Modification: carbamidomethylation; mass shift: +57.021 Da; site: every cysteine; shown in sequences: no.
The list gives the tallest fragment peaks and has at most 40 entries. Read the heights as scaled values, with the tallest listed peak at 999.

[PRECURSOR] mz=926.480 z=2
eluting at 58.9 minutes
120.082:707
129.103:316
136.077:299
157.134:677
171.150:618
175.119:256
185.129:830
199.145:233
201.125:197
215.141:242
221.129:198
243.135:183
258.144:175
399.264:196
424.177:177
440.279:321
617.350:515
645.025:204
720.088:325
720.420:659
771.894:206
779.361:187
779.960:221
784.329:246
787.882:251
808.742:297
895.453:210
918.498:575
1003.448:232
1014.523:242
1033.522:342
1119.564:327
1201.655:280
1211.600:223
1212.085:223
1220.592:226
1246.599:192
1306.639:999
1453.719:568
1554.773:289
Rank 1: ALLTFSWDMAVLEDIK
Match probability: 0.90
Chemical formula: C86H134N18O25S; Monoisotopic mass: 1850.9488 Da; Intensity explained: 47%; Source protein: UBX domain-containing protein 6 (UBXN6, Q9BZV1); Location: 404-419; Species: Homo sapiens; Neutral mass: 1850.945 Da; Residues whose order the peaks leave open: A1-L2, S6-W7, M9-V11, L12-K16
Peak labels:
imm(F): 120.082
y1-H2O: 129.103
a2: 157.134
b2: 185.129
LT internal: 215.141
LE internal: 243.135
b4: 399.264
y5: 617.350
y8: 918.498
y9: 1033.522
y11: 1306.639
y12: 1453.719
y13: 1554.773

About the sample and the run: Sample source (organism): Homo sapiens. Fragmentation = HCD.